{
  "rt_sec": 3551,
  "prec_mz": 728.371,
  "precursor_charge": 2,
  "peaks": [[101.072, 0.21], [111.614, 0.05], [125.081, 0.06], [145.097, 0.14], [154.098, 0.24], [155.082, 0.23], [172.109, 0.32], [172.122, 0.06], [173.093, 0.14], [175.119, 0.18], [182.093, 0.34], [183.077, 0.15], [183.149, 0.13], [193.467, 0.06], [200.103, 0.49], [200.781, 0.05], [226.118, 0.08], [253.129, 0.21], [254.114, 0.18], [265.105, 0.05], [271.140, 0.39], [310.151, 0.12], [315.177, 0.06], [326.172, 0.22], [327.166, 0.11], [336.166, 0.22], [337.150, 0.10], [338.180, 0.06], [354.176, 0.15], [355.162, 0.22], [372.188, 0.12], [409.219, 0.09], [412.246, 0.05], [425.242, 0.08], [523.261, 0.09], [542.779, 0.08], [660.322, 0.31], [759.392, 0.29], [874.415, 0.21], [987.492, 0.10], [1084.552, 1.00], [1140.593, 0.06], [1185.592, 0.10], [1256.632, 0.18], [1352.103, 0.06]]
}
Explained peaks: y1 +R at 175.119, y2 +Y at 338.180, y3 +A at 409.219, y4 +N at 523.261, y5 +H at 660.322, y6 +V at 759.392, y7 +D at 874.415, y8 +L at 987.492, y9 +P at 1084.552, y9^2+ at 542.779, y10 +T at 1185.592, y11 +A at 1256.632, b2 +QA at 200.103, b3 +A at 271.140, b4 +T at 372.188, b2-18 at 182.093, b2-17 at 183.077, b3-18 at 253.129, b3-17 at 254.114, b4-18 at 354.176, b4-17 at 355.162, a1 at 101.072, a2 at 172.109, int AT-28 at 145.097, int AT-18 at 155.082, int AT at 173.093, int PLD at 326.172, int PLDV at 425.242
Potential peptides:
- QAATPLDVHNAYR - 99%
PTMs: none; Elemental formula: C63H98N20O20; Calculated mass: 1454.7266 Da; Cleavages seen: 11 of 12

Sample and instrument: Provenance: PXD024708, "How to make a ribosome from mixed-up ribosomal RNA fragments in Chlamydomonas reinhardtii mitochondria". Biological source: Chlamydomonas reinhardtii. Proteolysis: trypsin. What were the spectra measured on? Q Exactive.